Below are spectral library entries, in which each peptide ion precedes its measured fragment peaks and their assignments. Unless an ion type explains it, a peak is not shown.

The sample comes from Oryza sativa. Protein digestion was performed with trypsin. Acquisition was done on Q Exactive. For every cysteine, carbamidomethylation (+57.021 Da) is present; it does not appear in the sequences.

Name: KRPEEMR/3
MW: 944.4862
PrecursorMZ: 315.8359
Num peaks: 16
102.055 32 immonium E
104.053 19 immonium M
112.087 39 immonium R-NH3
157.108 25 y1-H2O
158.093 21 y1-NH3
175.119 100 y1
268.177 42 b2-NH3
306.161 64 y2
310.162 23 precursor-NH3+++
322.149 17 y5-H2O++
331.151 73 y5++
409.199 99 y6++
435.210 20 y3
512.244 18 internal RPEE
546.236 23 y4-H2O
564.240 28 y4
Probability: 99%

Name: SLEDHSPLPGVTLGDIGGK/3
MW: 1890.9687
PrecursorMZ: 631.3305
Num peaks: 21
110.072 22 immonium H
129.102 40 y1-H2O
131.082 17 y3++
147.113 18 y1
155.081 65 internal PG
173.128 61 a2
201.123 52 b2
204.134 14 y2
225.098 12 internal HS
254.150 11 internal PGV
261.155 56 y3
374.238 58 y4
507.286 21 y11++
546.289 100 y6
659.372 20 y7
669.282 45 b6
760.414 72 y8
879.418 56 b8
916.503 40 y10
1013.557 26 y11
1033.494 18 b10
Probability: 99%

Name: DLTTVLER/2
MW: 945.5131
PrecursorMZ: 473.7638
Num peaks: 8
175.119 28 y1
201.124 89 a2
229.118 100 b2
342.203 13 internal VLE
417.242 5 y3
516.313 6 y4
617.362 14 y5
718.410 22 y6
Probability: 98%

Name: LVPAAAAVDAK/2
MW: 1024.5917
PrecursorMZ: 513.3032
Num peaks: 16
129.103 29 y1-H2O
130.086 10 y1-NH3
147.113 31 y1
185.165 100 a2
213.160 22 b2
218.151 74 y2
240.134 25 internal PAA
311.172 31 internal PAAA
333.178 10 y3
382.209 12 internal PAAAA
407.226 69 y9++
503.282 25 y5
574.322 13 y6
645.356 60 y7
716.398 43 y8
813.446 35 y9
Probability: 99%